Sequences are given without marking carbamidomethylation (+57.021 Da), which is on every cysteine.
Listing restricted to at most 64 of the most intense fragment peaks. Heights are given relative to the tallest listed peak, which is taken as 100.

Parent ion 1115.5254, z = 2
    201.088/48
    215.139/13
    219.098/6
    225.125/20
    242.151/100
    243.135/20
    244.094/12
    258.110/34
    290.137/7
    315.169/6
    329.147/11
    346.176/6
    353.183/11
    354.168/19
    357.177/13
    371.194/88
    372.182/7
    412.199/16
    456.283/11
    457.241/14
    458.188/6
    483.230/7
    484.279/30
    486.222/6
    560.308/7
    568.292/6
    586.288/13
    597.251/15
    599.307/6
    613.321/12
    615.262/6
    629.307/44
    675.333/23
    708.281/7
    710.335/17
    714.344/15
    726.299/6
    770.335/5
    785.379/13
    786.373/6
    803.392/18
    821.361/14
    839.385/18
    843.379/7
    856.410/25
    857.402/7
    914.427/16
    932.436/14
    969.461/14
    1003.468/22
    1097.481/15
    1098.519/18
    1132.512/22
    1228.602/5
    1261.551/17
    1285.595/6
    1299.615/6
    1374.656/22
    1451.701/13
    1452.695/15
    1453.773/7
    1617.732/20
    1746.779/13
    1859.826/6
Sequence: LQELENELEEAEQKADAAEA (99%)
Formula: C92H148N24O40; Theoretical neutral mass: 2229.0285 Da; Mass error: +3.5 ppm; Explained intensity: 71%; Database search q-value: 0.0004; Source protein: Tropomyosin (NEMVEDRAFT_v1g237239, Q6S5G5); Protein positions: 127-146; Observed mass: 2229.036 Da; Termini: one end was not made by the enzyme
Ions assigned: b2 at 242.151 | b3 at 371.194 | y2-H2O at 201.088 | int. QE at 258.110 | b4 at 484.279 | b7 at 856.410 | y7 at 675.333 | y11 at 1132.512 | y10 at 1003.468 | y13 at 1374.656 | int. EL at 243.135 | b2-NH3 at 225.125 | y15 at 1617.732 | b3-NH3 at 354.168 | b7-NH3 at 839.385 | y8 at 803.392 | y12 at 1261.551 | b6-NH3 at 710.335 | y9-H2O at 914.427 | y9 at 932.436 | int. AEQK at 457.241 | int. EL-CO at 215.139 | y16 at 1746.779 | int. LEN at 357.177 | y8-H2O at 785.379 | b5 at 613.321 | int. EN at 244.094 | a4 at 456.283 | b3-H2O at 353.183 | int. AEQ at 329.147 | y3 at 290.137 | y2 at 219.098 | int. ELEN at 486.222 | int. KAD at 315.169 | y5-H2O at 458.188 | y8-NH3 at 786.373

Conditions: Organism of origin: Nematostella vectensis. The proteins were cleaved with trypsin. Acquired on Q Exactive with HCD.